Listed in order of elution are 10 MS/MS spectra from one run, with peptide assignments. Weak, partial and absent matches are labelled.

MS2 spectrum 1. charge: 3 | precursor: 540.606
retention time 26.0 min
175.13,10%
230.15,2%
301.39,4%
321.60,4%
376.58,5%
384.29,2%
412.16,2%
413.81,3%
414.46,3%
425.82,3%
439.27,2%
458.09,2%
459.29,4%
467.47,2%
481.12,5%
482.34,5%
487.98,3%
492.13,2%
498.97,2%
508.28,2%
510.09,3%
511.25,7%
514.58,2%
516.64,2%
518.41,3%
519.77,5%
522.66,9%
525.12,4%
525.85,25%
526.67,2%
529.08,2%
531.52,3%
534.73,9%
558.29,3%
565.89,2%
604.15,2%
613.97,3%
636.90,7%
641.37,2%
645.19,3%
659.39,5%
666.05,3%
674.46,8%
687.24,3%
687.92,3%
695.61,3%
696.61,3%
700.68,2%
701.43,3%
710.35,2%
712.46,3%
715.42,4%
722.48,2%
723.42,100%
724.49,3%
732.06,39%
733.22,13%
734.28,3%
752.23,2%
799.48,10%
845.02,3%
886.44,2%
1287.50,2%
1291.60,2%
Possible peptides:
- (tmt)-TQVTVQYMQDR + a sodium ion in place of a proton (+21.982 Da) (site open) - 40%
Interpreted peaks: 723.42 b10^2, 175.13 y1, 534.73 precursor-H2O^3, 522.66 y8-H2O^2, 481.12 y7^2, 659.39 b4, 459.29 b2, 558.29 b3, 641.37 b4-H2O, 886.44 b6

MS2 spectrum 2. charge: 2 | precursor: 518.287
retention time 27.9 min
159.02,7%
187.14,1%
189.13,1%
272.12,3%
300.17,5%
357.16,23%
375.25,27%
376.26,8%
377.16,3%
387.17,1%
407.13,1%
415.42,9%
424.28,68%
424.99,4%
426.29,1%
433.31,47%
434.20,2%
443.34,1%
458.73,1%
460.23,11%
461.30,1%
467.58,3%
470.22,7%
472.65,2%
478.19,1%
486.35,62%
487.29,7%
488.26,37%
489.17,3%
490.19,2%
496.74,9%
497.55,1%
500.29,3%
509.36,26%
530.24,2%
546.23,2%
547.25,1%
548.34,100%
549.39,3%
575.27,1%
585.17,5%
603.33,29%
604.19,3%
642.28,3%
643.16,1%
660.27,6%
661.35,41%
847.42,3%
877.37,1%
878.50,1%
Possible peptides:
- TSWLDGK(tmt) - 99%
Modified residues: a TMT 6/10/11-plex tag on K7 | Monoisotopic mass: 1034.5600 Da | Bonds covered: 5 of 6 | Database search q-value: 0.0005 | Stretches of unproven order: T1-S2
Interpreted peaks: 548.34 y3, 424.28 y5^2, 433.31 y2, 661.35 y4, 488.26 b4, 603.33 b5, 375.25 b3, 509.36 precursor-H2O^2, 357.16 b3-H2O, 460.23 a4, 415.42 y5-H2O^2 or y2-H2O, 376.26 y1, 159.02 immonium W, 470.22 b4-H2O, 660.27 b6, 585.17 b5-H2O, 489.17 b4 isotope, 549.39 y3 isotope, 642.28 b6-H2O, 847.42 y5, 604.19 b5 isotope, 377.16 y1 isotope, 434.20 y2 isotope, 643.16 b6-H2O isotope

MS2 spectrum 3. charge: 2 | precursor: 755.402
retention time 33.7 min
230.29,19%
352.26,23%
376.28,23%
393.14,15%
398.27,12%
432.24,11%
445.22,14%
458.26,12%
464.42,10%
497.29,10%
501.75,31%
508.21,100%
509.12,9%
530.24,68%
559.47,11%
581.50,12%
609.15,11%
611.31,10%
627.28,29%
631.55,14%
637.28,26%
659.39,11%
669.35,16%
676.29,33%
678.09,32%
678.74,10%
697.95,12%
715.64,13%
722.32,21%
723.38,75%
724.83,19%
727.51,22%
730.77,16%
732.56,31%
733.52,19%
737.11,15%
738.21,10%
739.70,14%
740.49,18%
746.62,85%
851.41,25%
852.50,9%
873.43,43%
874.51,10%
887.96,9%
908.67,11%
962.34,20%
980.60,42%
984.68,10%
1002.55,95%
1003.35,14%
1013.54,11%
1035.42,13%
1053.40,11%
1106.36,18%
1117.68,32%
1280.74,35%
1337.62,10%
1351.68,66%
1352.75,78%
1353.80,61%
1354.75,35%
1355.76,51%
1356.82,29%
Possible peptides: no confident match

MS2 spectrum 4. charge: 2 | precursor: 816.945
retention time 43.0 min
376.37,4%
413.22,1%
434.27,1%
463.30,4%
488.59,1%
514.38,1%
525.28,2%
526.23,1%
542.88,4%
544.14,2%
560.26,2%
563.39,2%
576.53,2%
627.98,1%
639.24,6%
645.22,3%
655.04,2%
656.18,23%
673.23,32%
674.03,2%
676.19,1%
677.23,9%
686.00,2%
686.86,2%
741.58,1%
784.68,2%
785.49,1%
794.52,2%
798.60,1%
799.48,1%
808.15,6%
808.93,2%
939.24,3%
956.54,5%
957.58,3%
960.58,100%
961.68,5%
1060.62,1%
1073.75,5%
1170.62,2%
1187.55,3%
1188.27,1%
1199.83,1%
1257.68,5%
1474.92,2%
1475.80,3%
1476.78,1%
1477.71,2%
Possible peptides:
- MENANIPSVTLSK(tmt) - 99%
Modified residues: a TMT 6/10/11-plex tag on K13 | Monoisotopic mass: 1631.8755 Da | Bonds covered: 6 of 12 | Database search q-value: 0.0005 | Stretches of unproven order: M1-N5, P7-V9
Interpreted peaks: 960.58 y7, 673.23 b6, 656.18 b6-NH3, 677.23 y4, 808.15 precursor-H2O^2, 1257.68 b12, 1073.75 y8, 956.54 b9, 961.68 y7 isotope, 376.37 y1, 463.30 y2, 957.58 b9 isotope, 645.22 a6, 560.26 b5, 576.53 y3

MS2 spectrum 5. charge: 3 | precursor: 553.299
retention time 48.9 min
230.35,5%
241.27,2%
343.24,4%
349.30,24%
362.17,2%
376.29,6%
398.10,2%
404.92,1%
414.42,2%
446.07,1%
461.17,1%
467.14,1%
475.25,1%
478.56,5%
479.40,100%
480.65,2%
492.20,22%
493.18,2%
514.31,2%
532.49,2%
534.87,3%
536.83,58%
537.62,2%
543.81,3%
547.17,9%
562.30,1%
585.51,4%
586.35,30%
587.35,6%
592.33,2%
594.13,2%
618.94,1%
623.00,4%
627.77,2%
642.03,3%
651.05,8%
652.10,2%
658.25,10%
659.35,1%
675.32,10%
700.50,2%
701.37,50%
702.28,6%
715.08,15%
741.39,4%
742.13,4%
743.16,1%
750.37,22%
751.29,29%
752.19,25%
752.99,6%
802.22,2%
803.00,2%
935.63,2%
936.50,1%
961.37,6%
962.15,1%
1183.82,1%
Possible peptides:
- (tmt)-LAGDDMEISVK(tmt) plus a sodium ion in place of a proton (+21.982 Da), site not determined - 90%
Interpreted peaks: 479.40 y6^2, 536.83 y7^2, 701.37 b5, 586.35 b4, 492.20 b7^2, 658.25 y10^2, 675.32 y4, 376.29 y1, 702.28 b5 isotope, 587.35 b4 isotope, 343.24 b1, 623.00 y9^2, 585.51 y8-H2O^2, 642.03 b10^2, 592.33 b9^2

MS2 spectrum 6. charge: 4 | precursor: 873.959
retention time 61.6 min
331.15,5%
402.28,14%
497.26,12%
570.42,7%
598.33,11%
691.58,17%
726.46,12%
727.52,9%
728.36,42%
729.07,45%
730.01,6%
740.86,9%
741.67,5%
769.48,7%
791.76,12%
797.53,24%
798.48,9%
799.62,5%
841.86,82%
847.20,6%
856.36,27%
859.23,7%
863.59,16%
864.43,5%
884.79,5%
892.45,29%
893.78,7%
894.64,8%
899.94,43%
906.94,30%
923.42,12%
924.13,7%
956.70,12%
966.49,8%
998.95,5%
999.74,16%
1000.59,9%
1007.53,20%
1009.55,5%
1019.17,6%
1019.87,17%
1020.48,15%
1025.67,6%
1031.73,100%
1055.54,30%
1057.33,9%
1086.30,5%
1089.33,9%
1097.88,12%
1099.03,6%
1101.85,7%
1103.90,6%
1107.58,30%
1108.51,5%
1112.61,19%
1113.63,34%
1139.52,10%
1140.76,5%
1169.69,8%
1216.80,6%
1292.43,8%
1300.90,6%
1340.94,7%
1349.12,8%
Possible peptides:
- (tmt)-TAPVQAPPAPVTVTETPEPAMPSGVYRPPGAR with a sodium ion in place of a proton (+21.982 Da); the site is not settled - 40%
Interpreted peaks: 841.86 y16^2, 899.94 y26^3, 728.36 y14^2, 906.94 b16^2, 797.53 b6, 1019.87 b18^2, 402.28 b2, 726.46 b5, 497.26 y5, 923.42 y27^3, 598.33 b4, 1139.52 y11-NH3, 1349.12 y26^2, 894.64 b7, 769.48 a6, 1103.90 b20^2, 331.15 b1

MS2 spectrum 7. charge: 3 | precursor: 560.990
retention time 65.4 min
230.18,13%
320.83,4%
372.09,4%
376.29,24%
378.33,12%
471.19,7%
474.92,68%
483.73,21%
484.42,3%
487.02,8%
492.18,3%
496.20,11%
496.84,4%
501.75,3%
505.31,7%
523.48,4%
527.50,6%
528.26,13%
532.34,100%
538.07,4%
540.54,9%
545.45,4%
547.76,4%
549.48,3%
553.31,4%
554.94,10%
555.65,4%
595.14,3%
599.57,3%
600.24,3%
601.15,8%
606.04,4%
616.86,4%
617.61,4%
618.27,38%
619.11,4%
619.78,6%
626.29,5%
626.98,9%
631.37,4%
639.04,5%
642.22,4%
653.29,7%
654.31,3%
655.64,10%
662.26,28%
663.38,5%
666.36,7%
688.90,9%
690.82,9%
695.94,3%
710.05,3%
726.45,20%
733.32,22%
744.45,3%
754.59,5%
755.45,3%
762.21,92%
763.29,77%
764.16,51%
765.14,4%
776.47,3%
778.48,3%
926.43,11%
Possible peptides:
- (tmt)-AAVQVLDDIEK(tmt) and a sodium ion in place of a proton (+21.982 Da), position not fixed by the fragments - 90%
Interpreted peaks: 532.34 b8^2, 618.27 y3, 376.29 y1, 378.33 y4^2, 926.43 b7, 554.94 precursor-H2O^3, 655.64 y9^2, 690.82 y10^2, 601.15 y3-NH3, 471.19 b3, 505.31 y2, 619.11 y3 isotope, 372.09 b2, 600.24 y3-H2O, 492.18 y6^2

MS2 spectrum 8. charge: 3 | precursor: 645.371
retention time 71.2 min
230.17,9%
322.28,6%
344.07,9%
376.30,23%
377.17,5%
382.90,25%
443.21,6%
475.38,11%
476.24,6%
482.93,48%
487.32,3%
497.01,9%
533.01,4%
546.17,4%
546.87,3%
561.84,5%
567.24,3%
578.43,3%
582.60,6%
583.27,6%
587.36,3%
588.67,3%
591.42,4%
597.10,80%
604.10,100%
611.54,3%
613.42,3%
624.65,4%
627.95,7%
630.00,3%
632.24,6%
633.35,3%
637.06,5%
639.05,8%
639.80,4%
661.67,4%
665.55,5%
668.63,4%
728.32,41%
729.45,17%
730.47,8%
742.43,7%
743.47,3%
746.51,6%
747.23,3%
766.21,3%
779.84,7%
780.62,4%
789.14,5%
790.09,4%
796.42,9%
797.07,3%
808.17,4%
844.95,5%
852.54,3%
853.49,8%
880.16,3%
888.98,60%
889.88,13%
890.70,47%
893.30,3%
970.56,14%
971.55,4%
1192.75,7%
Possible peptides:
- (tmt)-NVGLDIEAEVPAVK(tmt) with a sodium ion in place of a proton (+21.982 Da) (unlocalised) - 90%
Interpreted peaks: 604.10 y9^2, 597.10 b9^2, 482.93 y7^2, 728.32 b5, 376.30 y1, 729.45 b5 isotope, 970.56 b7, 475.38 y2, 796.42 y13^2, 344.07 b1, 742.43 y5, 1192.75 b9, 746.51 y12^2, 443.21 b2, 377.17 y1 isotope, 971.55 b7 isotope, 661.67 y10^2, 613.42 b4, 743.47 y5 isotope

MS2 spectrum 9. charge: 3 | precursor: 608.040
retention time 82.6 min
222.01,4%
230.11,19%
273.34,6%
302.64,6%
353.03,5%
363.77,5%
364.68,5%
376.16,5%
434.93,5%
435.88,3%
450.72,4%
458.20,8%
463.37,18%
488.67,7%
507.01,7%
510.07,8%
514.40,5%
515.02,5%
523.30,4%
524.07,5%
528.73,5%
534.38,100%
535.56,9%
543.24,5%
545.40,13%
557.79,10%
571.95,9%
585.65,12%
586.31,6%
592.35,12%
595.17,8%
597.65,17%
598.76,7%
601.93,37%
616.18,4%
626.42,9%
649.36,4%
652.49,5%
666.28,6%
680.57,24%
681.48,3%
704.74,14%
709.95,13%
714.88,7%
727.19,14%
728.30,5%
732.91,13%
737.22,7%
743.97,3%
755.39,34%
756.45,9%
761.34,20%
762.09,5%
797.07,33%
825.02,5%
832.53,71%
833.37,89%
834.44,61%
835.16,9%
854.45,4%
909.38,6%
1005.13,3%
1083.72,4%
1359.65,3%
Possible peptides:
- (tmt)-ALLVEVQLLESK(tmt), carrying a sodium ion in place of a proton (+21.982 Da) at an undetermined site - 90%
Interpreted peaks: 534.38 y7^2, 601.93 precursor-H2O^3, 755.39 b5, 680.57 b10^2, 761.34 y11^2, 463.37 y2, 704.74 y10^2, 727.19 y4, 756.45 b5 isotope, 626.42 b4, 714.88 b11-H2O^2, 728.30 y4 isotope, 376.16 y1, 854.45 b6, 1359.65 b10

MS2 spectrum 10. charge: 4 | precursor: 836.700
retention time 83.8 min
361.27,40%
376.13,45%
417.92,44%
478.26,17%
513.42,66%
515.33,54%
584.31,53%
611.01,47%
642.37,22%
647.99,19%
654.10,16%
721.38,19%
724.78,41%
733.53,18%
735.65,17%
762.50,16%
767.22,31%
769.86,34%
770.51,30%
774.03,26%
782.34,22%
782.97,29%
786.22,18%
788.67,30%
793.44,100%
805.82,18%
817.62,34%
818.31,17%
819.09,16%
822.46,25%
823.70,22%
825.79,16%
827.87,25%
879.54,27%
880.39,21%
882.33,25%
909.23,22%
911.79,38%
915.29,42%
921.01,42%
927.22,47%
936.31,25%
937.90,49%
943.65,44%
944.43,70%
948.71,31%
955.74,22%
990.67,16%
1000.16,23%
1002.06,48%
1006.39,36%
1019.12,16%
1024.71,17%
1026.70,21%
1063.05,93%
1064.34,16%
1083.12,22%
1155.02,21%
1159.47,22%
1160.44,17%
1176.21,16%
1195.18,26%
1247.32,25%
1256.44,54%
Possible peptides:
- (tmt)-VADALANAAGHLDDLPGALSALSDLHAHK(tmt) with a sodium ion in place of a proton (+21.982 Da); the site is not settled - 90%
Interpreted peaks: 793.44 b14^2, 513.42 y2, 515.33 b3, 584.31 y3, 611.01 b11^2 or y9^2, 927.22 b17^2, 376.13 y1, 417.92 y5^2, 921.01 b26^3, 361.27 y4^2, 1006.39 y17^2, 948.71 y16^2, 770.51 b6, 1195.18 y21^2, 955.74 b8, 1155.02 b22^2, 1026.70 b9, 721.38 y4, 1019.12 b19^2

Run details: Species in the dataset: Homo sapiens and Mus musculus. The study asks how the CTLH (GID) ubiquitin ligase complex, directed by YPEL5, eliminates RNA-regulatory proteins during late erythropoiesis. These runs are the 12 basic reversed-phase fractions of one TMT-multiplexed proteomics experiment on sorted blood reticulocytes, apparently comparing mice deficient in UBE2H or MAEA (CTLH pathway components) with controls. Sample conditions: material: sorted blood reticulocytes; method: TMT multiplexed, SPS-MS3 with FAIMS; fraction: BPRP fraction 02. Enzyme used for proteolysis: trypsin. MS2 fragmentation method: CID. Fragment m/z values are accurate only to about 0.5.